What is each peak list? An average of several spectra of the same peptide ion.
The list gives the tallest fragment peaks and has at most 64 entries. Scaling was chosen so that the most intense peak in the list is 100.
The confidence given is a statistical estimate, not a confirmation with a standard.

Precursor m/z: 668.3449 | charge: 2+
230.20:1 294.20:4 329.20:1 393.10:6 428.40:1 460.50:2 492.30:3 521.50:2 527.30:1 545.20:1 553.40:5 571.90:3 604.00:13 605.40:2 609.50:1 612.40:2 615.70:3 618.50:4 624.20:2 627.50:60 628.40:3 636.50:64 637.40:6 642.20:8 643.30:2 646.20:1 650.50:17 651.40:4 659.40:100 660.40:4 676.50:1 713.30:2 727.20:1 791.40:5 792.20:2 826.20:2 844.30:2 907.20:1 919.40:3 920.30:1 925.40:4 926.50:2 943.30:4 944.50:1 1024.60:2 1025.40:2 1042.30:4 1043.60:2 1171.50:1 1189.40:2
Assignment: ETGEKDALVVM[Oxidation]K (almost certain, 99%)
Formula: C56H98N14O21S | Monoisotopic mass: 1334.6752 Da | Share of listed intensity explained: 44% | Protein: Acetyl-coenzyme A carboxylase carboxyl transferase subunit beta (accD, P0A9Q5) | Taxon: Escherichia coli
Fragment ions: {"y2": 294.20, "y3": 393.10, "y8 2+": 460.50, "y4": 492.30, "y10 2+": 553.40, "y11 2+": 604.00, "y5": 605.40, "b6-H2O": 642.20, "parent-H2O 2+": 659.40, "y7": 791.40, "y8": 919.40, "y8 iso1": 920.30, "b9-H2O": 925.40, "b9": 943.30, "b10-H2O": 1024.60}

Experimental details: The biological material was derived from Escherichia coli. Fragmentation was done with CID. MS2 resolution: low (0.5 m/z tolerance).